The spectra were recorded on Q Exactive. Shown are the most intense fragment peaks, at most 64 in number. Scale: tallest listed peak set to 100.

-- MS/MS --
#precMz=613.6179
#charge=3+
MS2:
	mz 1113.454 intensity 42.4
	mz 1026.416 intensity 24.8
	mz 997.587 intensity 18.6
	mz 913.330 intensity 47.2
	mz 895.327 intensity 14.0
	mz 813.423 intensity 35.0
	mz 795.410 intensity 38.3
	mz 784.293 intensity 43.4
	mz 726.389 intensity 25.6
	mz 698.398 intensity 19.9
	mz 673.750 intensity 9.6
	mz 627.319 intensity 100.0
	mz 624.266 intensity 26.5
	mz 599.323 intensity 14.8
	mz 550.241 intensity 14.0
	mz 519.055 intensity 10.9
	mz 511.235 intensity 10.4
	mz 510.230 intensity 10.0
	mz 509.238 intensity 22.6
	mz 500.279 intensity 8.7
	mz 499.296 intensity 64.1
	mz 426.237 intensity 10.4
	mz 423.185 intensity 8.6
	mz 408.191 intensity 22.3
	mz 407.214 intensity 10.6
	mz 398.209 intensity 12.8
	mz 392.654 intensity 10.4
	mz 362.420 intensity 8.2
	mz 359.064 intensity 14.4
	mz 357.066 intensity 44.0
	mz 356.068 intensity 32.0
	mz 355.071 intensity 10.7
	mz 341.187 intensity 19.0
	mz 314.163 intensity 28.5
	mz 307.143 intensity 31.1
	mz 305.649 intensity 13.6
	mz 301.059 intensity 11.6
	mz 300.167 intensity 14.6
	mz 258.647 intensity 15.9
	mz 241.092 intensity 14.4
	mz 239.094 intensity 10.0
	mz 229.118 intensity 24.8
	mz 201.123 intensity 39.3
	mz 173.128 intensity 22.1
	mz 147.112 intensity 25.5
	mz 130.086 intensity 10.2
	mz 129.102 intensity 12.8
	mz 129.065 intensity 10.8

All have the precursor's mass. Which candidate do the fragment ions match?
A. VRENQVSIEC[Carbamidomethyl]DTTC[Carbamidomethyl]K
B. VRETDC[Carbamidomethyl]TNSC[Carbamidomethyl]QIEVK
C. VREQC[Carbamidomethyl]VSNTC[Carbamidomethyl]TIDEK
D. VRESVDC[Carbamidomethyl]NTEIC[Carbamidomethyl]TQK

A, sequence VRENQVSIEC[Carbamidomethyl]DTTC[Carbamidomethyl]K. Matched ions (b and y): 15 for A, 1 for B, 1 for C and 1 for D.

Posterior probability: 0.99
Identified fragments: 129.102 y1-H2O, 130.086 y1-NH3, 147.112 y1, 173.128 SI-CO internal, 201.123 SI internal, 305.649 b5-NH3++, 307.143 y2, 314.163 b5++, 392.654 y6++, 398.209 b7-H2O++, 407.214 b7++, 408.191 y3, 509.238 y4, 599.323 a5, 624.266 y5, 627.319 b5, 698.398 a6, 726.389 b6, 784.293 y6, 795.410 b7-H2O, 813.423 b7, 895.327 y7-H2O, 913.330 y7, 1026.416 y8, 1113.454 y9